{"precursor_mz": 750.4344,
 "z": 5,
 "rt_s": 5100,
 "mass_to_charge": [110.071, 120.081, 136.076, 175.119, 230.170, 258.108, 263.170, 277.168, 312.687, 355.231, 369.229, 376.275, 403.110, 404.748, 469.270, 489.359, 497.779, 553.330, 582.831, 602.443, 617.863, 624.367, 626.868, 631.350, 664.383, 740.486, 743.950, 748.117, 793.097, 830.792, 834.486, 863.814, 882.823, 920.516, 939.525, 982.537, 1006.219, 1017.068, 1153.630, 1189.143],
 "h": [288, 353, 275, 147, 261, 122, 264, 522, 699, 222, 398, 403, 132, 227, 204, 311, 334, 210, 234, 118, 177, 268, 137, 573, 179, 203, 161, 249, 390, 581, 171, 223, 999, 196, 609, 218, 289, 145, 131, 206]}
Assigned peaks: Imm-Y (136.076) | intact tag (230.170) | y1 (376.275) | y10++ (553.330) | y5 (664.383) | b5 (740.486) | y7 (834.486)
Rank 1: [+229.1629]-ILGNLLQPPNERPELPSGLYVLGLTGISGSGK[+229.1629]
Posterior probability: 0.60

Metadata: Organism(s): Mus musculus. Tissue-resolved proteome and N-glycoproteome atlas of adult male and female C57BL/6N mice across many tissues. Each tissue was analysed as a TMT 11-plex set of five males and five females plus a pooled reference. Recorded for this sample: strain: C57BL/6N; sex: male and female mixed in TMT set. For digestion, trypsin was used. Note that the data were acquired on Orbitrap Exploris 240 with HCD fragmentation.